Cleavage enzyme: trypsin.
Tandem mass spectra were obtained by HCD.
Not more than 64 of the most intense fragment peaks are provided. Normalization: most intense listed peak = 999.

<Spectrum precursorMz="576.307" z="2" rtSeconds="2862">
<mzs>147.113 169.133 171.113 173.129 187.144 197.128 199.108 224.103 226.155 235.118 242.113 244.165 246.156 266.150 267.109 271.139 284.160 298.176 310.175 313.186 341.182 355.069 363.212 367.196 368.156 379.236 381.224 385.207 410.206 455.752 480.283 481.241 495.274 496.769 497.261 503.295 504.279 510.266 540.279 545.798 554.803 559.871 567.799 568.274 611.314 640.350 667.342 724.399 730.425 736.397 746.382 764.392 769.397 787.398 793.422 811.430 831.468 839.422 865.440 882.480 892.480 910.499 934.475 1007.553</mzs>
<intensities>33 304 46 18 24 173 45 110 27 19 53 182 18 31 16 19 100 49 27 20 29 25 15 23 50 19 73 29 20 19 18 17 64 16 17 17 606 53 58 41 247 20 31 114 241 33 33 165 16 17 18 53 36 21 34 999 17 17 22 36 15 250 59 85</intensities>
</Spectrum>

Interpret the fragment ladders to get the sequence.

The uncharged mass of the precursor at m/z 576.307 (2+) is 1150.599 Da.

y series, read from the C-terminus, beginning at water plus a proton (19.018):
y1 147.113: +128.095 = K
y2 244.165: +97.052 = P
y3 381.224: +137.059 = H
y4 510.266: +129.042 = E
y5 611.314: +101.048 = T
y6 724.399: +113.085 = L/I
y7 811.430: +87.031 = S
y8 910.499: +99.069 = V
y9 1007.553: +97.054 = P
From: last y ion; to: whole peptide (MH+); difference: 144.05 = a gap that fits G + S (order open)

b series, read from the N-terminus, starting from a proton (1.007):
b? 242.113: +241.106 = a gap, not read here
b? 341.182: +99.069 = V

Sequence with mass gaps: [144.05 Da]PVSLTEHPK. Read L as L or I.

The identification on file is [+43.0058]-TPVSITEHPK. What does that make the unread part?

[+43.0058]-T weighs 144.053, for the gap of 144.05.
Total: 1150.598 Da calculated, 1150.599 Da from the precursor.

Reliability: 99%
Fragment matches: 147.113 y1; 169.133 internal PV-CO; 197.128 internal PV; 224.103 b2-H2O; 226.155 y2-H2O; 235.118 internal HP; 242.113 b2; 244.165 y2; 266.150 internal PVS-H2O; 267.109 internal EH; 284.160 internal PVS; 313.186 a3; 341.182 b3; 363.212 y3-H2O; 368.156 internal TEH; 381.224 y3; 410.206 b4-H2O; 455.752 y8(2+); 481.241 internal ITEH; 495.274 y9-H2O(2+); 504.279 y9(2+); 510.266 y4; 611.314 y5; 724.399 y6; 793.422 y7-H2O; 811.430 y7; 892.480 y8-H2O; 910.499 y8; 1007.553 y9